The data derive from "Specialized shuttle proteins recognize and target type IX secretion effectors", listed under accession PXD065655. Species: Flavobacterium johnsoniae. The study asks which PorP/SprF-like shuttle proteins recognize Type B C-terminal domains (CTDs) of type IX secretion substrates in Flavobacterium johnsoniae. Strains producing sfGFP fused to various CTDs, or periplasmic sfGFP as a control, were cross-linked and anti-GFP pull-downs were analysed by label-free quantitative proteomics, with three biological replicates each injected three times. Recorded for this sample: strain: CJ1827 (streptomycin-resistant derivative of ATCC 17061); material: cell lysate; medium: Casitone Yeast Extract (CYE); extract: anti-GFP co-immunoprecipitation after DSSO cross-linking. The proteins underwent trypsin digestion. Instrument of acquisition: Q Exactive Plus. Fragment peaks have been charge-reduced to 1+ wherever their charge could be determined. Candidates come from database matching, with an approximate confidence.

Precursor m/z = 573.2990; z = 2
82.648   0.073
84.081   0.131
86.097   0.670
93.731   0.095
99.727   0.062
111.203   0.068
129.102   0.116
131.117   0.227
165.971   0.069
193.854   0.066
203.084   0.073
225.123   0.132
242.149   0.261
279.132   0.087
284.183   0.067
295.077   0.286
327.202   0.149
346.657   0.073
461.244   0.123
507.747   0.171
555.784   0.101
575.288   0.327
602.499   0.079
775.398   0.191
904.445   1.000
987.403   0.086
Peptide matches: {"LQETVNASQR": 0.90}
Modified residues: none | Elemental formula: C46H80N16O18 | Theoretical neutral mass: 1144.5836 Da | Precursor mass error: -0.2 ppm | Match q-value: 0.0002 | Taxon: Flavobacterium johnsoniae | Observed mass: 1144.583 Da | Residues the ladder does not order: L1-Q2, T4-V5, A7-R10
Ions assigned:
461.244  y4
575.288  y5
775.398  y7
904.445  y8
242.149  b2
507.747  y9-18^2
225.123  b2-17
86.097  Imm-L/I